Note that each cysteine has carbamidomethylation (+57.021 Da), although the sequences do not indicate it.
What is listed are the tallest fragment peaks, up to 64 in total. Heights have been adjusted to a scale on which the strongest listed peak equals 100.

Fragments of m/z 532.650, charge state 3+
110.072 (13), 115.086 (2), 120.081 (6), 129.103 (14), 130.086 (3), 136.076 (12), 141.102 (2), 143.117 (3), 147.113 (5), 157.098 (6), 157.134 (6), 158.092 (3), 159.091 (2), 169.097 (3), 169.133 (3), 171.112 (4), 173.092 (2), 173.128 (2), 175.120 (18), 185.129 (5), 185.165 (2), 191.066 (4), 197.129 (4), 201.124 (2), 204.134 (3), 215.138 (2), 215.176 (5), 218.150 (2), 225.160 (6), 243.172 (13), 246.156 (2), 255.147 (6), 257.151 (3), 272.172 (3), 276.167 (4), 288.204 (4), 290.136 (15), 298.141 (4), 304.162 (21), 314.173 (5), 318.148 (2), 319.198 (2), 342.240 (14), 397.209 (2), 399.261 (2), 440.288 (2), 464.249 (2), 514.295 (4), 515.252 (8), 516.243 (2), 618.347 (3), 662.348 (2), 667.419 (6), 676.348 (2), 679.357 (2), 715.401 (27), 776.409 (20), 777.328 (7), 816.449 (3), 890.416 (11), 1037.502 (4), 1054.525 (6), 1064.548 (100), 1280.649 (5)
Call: LAKPVTGITPAEVTAK
Confidence in the match: probable, 90%
Calculated monoisotopic mass: 1594.9294 Da | Taxon: Streptomyces rimosus | Neutral mass: 1594.928 Da | Residues the ladder does not order: L1-A2, K3-G7, A11-V13
What each peak is: y7 at 715.401 | y1-H2O at 129.103 | b7 at 667.419 | a2 at 157.134 | y1 at 147.113 | b2 at 185.129 | b4-NH3^2+ at 197.129 | y1-NH3 at 130.086 | y8 at 816.449 | y6 at 618.347 | y3 at 319.198 | y2 at 218.150 | y2-NH3 at 201.124

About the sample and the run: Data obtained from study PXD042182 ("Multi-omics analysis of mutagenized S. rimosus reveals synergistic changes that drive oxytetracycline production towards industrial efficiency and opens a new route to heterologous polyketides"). Organism of origin: Streptomyces rimosus subsp. rimosus. Experimental condition: material: cells. Digestion: trypsin. The instrument used was Q Exactive HF. The software merged each recognised isotope cluster into one peak at charge 1.